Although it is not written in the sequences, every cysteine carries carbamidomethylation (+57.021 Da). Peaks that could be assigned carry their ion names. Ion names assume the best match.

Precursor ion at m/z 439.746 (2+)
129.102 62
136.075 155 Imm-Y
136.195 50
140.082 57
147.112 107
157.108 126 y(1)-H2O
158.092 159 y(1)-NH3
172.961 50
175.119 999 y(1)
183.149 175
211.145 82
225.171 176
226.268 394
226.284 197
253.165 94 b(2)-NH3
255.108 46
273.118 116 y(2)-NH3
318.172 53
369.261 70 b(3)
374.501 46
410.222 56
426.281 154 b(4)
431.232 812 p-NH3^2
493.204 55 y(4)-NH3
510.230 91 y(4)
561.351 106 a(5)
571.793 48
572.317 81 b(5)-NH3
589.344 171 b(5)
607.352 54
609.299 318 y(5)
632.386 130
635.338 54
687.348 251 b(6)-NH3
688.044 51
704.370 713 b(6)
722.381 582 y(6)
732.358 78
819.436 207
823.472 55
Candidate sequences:
* RLVGYDR, high, 99%
Modifications: none
Formula: C38H63N13O11
Intensity explained: 69%
Bonds covered: 6 of 6
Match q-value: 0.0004
Protein: Large ribosomal subunit protein uL18 C-terminal eukaryotes domain-containing protein (CHLRE_14g621450v5, A8HP55)
Order not fixed by the main ion series: none

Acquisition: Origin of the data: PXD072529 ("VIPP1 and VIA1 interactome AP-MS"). The study's record names Synechocystis sp. PCC 6803 and Chlamydomonas reinhardtii. Sample details: extract: co-immunoprecipitation eluate, in-gel trypsin digest. Digestion of the proteins employed trypsin. Fragmentation mode: HCD.